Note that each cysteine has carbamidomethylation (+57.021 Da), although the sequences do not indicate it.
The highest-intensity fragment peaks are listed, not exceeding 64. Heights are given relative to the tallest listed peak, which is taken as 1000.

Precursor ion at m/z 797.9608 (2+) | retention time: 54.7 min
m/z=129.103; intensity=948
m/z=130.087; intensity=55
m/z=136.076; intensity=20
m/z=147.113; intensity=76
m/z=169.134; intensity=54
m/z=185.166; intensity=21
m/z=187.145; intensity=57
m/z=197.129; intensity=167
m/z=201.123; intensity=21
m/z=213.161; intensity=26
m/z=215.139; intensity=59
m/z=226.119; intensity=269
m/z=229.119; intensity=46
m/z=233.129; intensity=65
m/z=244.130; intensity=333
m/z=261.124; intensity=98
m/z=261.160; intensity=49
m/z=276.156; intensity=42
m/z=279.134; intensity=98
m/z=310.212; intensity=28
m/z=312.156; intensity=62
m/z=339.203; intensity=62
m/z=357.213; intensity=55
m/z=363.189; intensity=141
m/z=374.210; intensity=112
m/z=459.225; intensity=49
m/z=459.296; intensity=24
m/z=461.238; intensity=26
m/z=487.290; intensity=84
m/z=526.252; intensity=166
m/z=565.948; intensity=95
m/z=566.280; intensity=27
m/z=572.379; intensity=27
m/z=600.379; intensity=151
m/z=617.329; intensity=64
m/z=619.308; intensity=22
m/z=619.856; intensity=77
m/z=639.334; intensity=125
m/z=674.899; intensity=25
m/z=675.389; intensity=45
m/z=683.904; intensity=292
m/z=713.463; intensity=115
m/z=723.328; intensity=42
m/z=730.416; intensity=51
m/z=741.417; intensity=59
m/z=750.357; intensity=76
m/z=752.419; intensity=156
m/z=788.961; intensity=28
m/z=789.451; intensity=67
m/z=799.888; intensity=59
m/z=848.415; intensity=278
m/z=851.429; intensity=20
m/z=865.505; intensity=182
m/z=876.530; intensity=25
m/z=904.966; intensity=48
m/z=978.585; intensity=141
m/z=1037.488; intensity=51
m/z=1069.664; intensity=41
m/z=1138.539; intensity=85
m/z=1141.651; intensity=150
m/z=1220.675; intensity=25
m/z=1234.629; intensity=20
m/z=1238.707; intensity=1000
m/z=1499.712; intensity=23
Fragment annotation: 147.113 y1; 276.156 y2; 363.189 y3; 526.252 y4; 639.334 y5; 752.419 y6; 865.505 y7; 978.585 y8; 1141.651 y9; 1238.707 y10; 619.856 y10^2+; 683.904 y11^2+; 741.417 y12^2+; 229.119 b2; 357.213 b3; 617.329 b5; 730.416 b6; 1069.664 b9; 129.103 y1-H2O; 130.087 y1-NH3; 674.899 y11-H2O^2+; 675.389 y11-NH3^2+; 339.203 b3-H2O; 201.123 a2; 788.961 p-H2O^2+; 789.451 p-NH3^2+; 233.129 internal PY-CO; 244.130 internal DK; 261.124 internal PY; 374.210 internal PYL; 487.290 internal PYLL; 600.379 internal PYLLL; 713.463 internal PYLLLI; 136.076 imm Y
Ranking: {"IDKPYLLLIYSEK": 0.99}
Elemental formula: C77H123N15O21
Precursor error: +3.3 ppm
Explained intensity: 73%
Protein match: Serpin A12 (SERPINA12, Q8IW75)
Protein positions: 386-398
Residues the ladder does not order: none

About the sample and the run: Species sampled: Homo sapiens. The sample was digested using trypsin. Fragmentation technique: HCD.